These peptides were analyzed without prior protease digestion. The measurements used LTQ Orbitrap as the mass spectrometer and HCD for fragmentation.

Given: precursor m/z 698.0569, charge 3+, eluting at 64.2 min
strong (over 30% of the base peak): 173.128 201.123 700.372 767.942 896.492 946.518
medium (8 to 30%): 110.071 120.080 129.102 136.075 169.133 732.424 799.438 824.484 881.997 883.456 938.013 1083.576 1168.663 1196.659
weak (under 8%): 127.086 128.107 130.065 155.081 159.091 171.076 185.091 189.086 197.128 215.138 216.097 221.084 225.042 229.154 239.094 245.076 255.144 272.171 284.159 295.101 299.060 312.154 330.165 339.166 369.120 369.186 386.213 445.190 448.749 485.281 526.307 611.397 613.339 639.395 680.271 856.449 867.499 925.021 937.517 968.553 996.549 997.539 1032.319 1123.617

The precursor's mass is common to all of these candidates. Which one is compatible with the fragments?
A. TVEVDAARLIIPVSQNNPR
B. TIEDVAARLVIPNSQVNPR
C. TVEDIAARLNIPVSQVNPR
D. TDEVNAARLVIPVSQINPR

TVEDIAARLNIPVSQVNPR, listed as C. Matched b and y fragment ions: 6 for A, 10 for B, 20 for C and 4 for D.

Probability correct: 99%
Interpreted peaks:
  272.17 y2
  386.21 y3
  485.28 y4
  613.34 y5
  700.37 y6
  799.44 y7
  896.49 y8
  448.75 y8^2
  1123.62 y10
  732.42 y13^2
  767.94 y14^2
  824.48 y15^2
  882.00 y16^2
  946.52 y17^2
  201.12 b2
  330.17 b3
  445.19 b4
  856.45 b8
  1083.58 b10
  1196.66 b11
  255.14 y2-NH3
  369.19 y3-NH3
  937.52 y17-H2O^2
  938.01 y17-NH3^2
  312.15 b3-H2O
  173.13 a2
  1168.66 a11
  169.13 PV-CO internal
  197.13 PV internal
  216.10 SQ internal
  245.08 ED internal
  284.16 PVS internal